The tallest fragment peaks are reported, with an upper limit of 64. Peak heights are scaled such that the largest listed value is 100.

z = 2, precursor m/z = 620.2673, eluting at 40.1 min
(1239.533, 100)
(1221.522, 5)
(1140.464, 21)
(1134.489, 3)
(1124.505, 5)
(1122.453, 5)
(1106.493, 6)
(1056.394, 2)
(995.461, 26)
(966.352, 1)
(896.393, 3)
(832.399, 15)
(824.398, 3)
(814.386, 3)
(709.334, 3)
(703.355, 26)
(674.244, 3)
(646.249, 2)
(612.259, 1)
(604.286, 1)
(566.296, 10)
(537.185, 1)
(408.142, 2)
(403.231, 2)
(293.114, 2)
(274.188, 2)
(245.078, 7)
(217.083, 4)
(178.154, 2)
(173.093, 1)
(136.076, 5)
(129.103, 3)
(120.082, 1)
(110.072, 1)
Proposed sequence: DEYEHYERV (99%)
Formula: C54H74N14O20
Cleavages seen: 8 of 8
Protein: Dual specificity protein phosphatase CDC14A (CDC14A, Q9UNH5)
Order taken from the database: none
Peak identities: imm H at 110.072, imm Y at 136.076, a2 at 217.083, b2 at 245.078, y2 at 274.188, internal EY at 293.114, y3 at 403.231, b3 at 408.142, b4 at 537.185, y4 at 566.296, a5 at 646.249, b5 at 674.244, y5 at 703.355, y6-H2O at 814.386, y6 at 832.399, b7 at 966.352, y7 at 995.461, y8-H2O at 1106.493, b8 at 1122.453, y8 at 1124.505, precursor at 1239.533

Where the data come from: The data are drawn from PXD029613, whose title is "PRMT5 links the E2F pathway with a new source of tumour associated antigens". Derived from Homo sapiens. Experimental condition: strain: HCT116; material: colon cancer cells. The workflow contained no protease digestion step. Analysis was carried out on Orbitrap Fusion Lumos.